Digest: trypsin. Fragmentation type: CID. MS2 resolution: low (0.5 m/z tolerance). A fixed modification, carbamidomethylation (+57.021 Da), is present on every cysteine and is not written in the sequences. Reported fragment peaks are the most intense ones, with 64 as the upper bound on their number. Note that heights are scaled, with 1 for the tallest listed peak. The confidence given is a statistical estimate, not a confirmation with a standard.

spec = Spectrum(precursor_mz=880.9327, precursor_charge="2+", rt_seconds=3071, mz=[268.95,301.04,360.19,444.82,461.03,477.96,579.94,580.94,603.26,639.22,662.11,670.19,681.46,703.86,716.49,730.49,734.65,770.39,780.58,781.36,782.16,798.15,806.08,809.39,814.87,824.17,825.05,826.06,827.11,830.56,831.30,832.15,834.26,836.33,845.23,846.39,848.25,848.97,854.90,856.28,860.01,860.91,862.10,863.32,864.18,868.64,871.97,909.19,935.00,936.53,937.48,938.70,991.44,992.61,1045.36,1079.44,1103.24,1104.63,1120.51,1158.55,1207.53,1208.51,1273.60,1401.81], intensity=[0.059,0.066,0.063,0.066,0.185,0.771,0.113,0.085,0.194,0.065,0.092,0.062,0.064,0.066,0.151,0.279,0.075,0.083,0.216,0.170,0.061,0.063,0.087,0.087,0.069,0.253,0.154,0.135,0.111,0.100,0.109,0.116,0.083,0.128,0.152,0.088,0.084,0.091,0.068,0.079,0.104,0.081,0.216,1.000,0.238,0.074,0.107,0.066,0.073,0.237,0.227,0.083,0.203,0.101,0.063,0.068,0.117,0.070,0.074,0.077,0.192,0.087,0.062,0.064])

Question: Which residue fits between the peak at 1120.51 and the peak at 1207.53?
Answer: Here the gap is 87.02, a match for serine (S) with its residue mass of 87.03.

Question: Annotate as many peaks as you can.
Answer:
y3 +ANR: 360.19
y5 +DQ: 603.26
y6 +L: 716.49
y7 +M(+15.99): 863.32
y9 +GA: 991.44
y10 +E: 1120.51
y11 +S: 1207.53
b7: 770.39
b10 +GAM(+15.99): 1045.36
b11 +L: 1158.55
b12 +D: 1273.60
b13 +Q: 1401.81
b8-H2O: 809.39
p-H2O(2+): 871.97
y7 M+1: 864.18
y9 M+1: 992.61
y11 M+1: 1208.51

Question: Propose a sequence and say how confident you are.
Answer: AQILQSEGAM(+15.99)LDQANR [99%]

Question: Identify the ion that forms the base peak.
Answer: The ion y7 gives the peak at m/z 863.32; it corresponds to the last 7 residues (MLDQANR), charge 1+.

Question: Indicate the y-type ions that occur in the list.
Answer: y3, y5, y6, y7, y9, y10 and y11.

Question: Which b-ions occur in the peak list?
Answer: b7, b10, b11, b12 and b13.